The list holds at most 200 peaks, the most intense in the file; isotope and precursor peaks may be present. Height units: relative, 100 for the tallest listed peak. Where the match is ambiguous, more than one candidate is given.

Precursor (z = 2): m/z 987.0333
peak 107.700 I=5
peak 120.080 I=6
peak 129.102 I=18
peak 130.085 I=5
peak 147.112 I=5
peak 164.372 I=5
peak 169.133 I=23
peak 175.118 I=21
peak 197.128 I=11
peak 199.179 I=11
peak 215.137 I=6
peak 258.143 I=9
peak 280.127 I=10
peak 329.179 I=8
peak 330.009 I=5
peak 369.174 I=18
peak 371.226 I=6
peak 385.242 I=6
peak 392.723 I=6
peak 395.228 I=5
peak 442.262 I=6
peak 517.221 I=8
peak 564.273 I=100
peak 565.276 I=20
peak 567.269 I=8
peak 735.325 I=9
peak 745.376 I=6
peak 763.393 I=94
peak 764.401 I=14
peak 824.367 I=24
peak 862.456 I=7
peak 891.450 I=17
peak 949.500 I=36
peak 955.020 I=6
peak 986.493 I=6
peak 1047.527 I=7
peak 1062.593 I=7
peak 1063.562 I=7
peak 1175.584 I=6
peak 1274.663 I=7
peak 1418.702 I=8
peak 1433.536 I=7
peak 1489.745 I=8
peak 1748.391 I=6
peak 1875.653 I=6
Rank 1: IITGVAGSVQGVVLDPYER, probable
Modifications: none | Chemical formula: C88H145N23O28 | Matched intensity: 39% | Backbone bonds with an ion: 9 of 18
What each peak is:
- 175.118: y1
- 199.179: a2
- 258.143: TGV internal
- 329.179: TGVA internal
- 371.226: ITGV internal
- 385.242: b4
- 564.273: y4
- 565.276: y4 isotope
- 745.376: y14++
- 891.450: y7
- 1047.527: y9
- 1175.584: y10
- 1274.663: y11
- 1418.702: y13
- 1489.745: y14

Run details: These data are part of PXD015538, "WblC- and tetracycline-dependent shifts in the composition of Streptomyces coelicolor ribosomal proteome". Organism: Streptomyces coelicolor A3(2). Experimental condition: strain: A3(2); material: 70S ribosome fraction; genotype: wild type; treatment: untreated. enzyme=trypsin. Data were collected with HCD fragmentation on Q Exactive.